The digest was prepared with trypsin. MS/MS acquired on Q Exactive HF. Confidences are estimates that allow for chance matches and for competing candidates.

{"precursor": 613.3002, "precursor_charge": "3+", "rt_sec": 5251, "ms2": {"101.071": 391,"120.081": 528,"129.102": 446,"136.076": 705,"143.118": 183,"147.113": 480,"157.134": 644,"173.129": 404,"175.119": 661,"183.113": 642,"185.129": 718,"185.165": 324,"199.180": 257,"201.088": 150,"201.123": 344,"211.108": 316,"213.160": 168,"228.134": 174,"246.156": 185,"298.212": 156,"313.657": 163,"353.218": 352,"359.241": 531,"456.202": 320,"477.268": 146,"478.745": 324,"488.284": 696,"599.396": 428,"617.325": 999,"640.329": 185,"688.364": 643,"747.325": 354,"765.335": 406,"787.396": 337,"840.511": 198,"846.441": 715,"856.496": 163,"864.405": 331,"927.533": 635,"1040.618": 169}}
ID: [-17.0265]-QVGLC[+57.0215]HSVQGTAEELAR (almost certain, 99%)
Elemental formula: C76H124N24O27S
Theoretical neutral mass: 1836.8788 Da
Precursor mass error: -0.0 ppm
Intensity explained: 52%
Bonds covered: 9 of 16
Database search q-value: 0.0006
Precursor neutral mass: 1836.879 Da
Order not shown by the fragments: Q1-V2, G3-S7, Q9-T11
Marked peaks:
617.33  y5
185.13  int LA
488.28  y4
175.12  y1
157.13  int LA-28
688.36  y6
183.11  a2
359.24  y3
765.34  b7
101.07  immonium Q
747.33  b7-18
864.41  b8
478.75  y9-18^2+
211.11  b2
640.33  y12-18^2+
246.16  y2
228.13  int VQ
201.09  int AE